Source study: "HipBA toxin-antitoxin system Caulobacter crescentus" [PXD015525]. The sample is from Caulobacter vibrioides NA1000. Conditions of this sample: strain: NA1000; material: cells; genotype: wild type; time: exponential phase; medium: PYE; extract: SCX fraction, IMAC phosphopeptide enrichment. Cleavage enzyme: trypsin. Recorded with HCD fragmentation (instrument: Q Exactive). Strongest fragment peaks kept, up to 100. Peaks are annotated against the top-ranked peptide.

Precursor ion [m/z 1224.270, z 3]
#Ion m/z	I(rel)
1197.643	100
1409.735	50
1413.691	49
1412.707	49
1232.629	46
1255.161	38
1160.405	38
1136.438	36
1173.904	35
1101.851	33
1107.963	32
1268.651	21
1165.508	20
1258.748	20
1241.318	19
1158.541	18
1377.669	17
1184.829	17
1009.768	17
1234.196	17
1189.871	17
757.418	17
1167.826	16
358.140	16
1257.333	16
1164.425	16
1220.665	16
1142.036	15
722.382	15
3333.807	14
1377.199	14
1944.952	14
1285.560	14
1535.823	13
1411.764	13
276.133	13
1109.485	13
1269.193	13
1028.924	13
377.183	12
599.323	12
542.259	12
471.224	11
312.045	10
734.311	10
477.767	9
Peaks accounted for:
y6 757.418
y10 1197.643
y10++ 599.323
y12 1409.735
y22++ 1232.629
y25++ 1377.199
y26++ 1412.707
b3 276.133
b4 377.183
b7 734.311
y8-NH3++ 477.767
int PEM 358.140
int PEMI 471.224
First choice: GAFTPEMIASMAPNPVIFAMANPDPEITPEEVKR, high, 90%
Modified residues: none
Matched intensity: 35%
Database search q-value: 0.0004
Protein match: NADP-dependent malic enzyme (CCNA_03663, A0A0H3CFK2)
Position in protein: 276-309
Observed mass: 3669.788 Da